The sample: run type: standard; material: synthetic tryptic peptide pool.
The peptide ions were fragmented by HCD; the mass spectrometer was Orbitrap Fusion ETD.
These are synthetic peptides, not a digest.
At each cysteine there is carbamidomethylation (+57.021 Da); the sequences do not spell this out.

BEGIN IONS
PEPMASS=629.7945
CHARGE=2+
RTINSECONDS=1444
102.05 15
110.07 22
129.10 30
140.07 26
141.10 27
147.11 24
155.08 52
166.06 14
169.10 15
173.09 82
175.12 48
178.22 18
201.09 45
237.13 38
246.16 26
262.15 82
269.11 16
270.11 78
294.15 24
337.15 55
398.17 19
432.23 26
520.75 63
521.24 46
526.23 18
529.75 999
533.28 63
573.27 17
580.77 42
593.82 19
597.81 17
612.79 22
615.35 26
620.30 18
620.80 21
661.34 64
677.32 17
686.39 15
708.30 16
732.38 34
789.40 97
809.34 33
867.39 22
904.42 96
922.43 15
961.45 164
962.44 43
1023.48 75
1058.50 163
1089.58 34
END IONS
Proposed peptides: {"AEPGDGAQTWAR": "99%"}
PTMs: none
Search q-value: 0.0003
Neutral mass: 1257.574 Da
Matched peaks: 529.75 = y10++, 961.45 = y9, 1058.50 = y10, 789.40 = y7, 904.42 = y8, 173.09 = a2, 270.11 = int(PGD), 661.34 = y5, 533.28 = y4, 520.75 = y10-H2O++, 337.15 = b4-H2O, 155.08 = int(PG), 175.12 = y1, 521.24 = y10-NH3++, 201.09 = b2, 962.44 = y9 isotope, 732.38 = y6, 809.34 = b9-H2O, 246.16 = y2, 432.23 = y3, 398.17 = int(PGDGA), 526.23 = int(PGDGAQ), 102.05 = Imm-E